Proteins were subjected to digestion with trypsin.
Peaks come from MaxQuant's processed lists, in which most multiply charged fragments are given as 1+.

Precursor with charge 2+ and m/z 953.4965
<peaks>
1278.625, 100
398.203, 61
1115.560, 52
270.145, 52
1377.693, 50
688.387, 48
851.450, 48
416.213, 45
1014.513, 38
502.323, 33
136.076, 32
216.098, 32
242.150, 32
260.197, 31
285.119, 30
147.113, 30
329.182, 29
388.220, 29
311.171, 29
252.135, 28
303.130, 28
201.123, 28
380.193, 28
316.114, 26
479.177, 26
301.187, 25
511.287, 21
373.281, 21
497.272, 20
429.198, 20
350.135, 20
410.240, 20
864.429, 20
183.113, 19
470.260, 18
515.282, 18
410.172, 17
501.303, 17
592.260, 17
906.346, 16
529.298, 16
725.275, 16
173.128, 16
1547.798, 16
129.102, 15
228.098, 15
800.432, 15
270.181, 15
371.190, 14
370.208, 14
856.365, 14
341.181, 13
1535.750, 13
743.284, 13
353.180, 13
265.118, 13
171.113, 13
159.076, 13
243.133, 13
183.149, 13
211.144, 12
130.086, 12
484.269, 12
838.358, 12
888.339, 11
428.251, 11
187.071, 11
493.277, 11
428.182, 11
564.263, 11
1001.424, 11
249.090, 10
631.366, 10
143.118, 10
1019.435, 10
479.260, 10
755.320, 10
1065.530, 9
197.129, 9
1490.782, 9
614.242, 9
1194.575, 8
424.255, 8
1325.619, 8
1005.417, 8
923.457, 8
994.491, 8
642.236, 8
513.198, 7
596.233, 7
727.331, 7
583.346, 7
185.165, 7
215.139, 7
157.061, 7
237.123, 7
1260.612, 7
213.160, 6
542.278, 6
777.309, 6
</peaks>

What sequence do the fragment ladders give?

At charge 2+, a precursor m/z of 953.4965 gives a neutral mass of 1904.978 Da.

y series | from C-terminus | start H2O + H+ (19.018):
y1 147.113: +128.095 = K
y2 260.197: +113.084 = L/I
y3 373.281: +113.084 = L/I
y4 502.323: +129.042 = E
y5 631.366: +129.043 = E
y6 688.387: +57.021 = G
y7 851.450: +163.063 = Y
y8 1014.513: +163.063 = Y
y9 1115.560: +101.047 = T
y10 1278.625: +163.065 = Y
y11 1377.693: +99.068 = V
y12 1490.782: +113.089 = L/I
y13 1547.798: +57.016 = G
Spacing between the final y ion and MH+: 358.19 = a gap (residues unknown)

Stepping through the b ions from the N-terminus, beginning from a proton (1.007):
b2 201.123: +200.116 = maybe L/I + S, or T + V; order not shown
b ion 416.213: +215.090 = maybe N + T, or Q + S; order not shown
b ion 529.298: +113.085 = L/I

b 201.123 plus y 1547.798 differs from the neutral mass plus two protons by 158.07 = maybe A + S, or G + T; order not shown

Combined: <200.116><158.07>GLVYTYYGEELLK. These steps give only the mass of each gap. Read L as L or I.

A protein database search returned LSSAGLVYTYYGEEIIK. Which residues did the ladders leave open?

200.116: LS, 200.116 by calculation
158.07: SA, 158.069 by calculation
The peptide's calculated mass is 1904.977 Da.

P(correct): 99%
Fragment matches:
- y1, 147.113
- y2, 260.197
- y3, 373.281
- y4, 502.323
- y5, 631.366
- y6, 688.387
- y7, 851.450
- y8, 1014.513
- y9, 1115.560
- y10, 1278.625
- y11, 1377.693
- y12, 1490.782
- y13, 1547.798
- b2, 201.123
- b5, 416.213
- b6, 529.298
- y1-H2O, 129.102
- y1-NH3, 130.086
- y10-H2O, 1260.612
- b2-H2O, 183.113
- b3-H2O, 270.145
- b4-H2O, 341.181
- b5-H2O, 398.203
- b6-H2O, 511.287
- a2, 173.128
- a5, 388.220
- a6, 501.303
- internal GL-CO, 143.118
- internal SA, 159.076
- internal GL, 171.113
- internal LV-CO, 185.165
- internal GE, 187.071
- internal LV, 213.160
- internal EI-CO, 215.139
- internal SAG, 216.098
- internal YT-CO, 237.123
- internal AGL, 242.150
- internal EI, 243.133
- internal YT, 265.118
- internal GLV, 270.181
- internal SSAG, 303.130
- internal GEE, 316.114
- internal SAGL, 329.182
- internal YGE, 350.135
- internal YTY-H2O, 410.172
- internal YTY, 428.182
- internal GEEI, 429.198
- internal YGEE, 479.177
- internal YYGE, 513.198
- imm Y, 136.076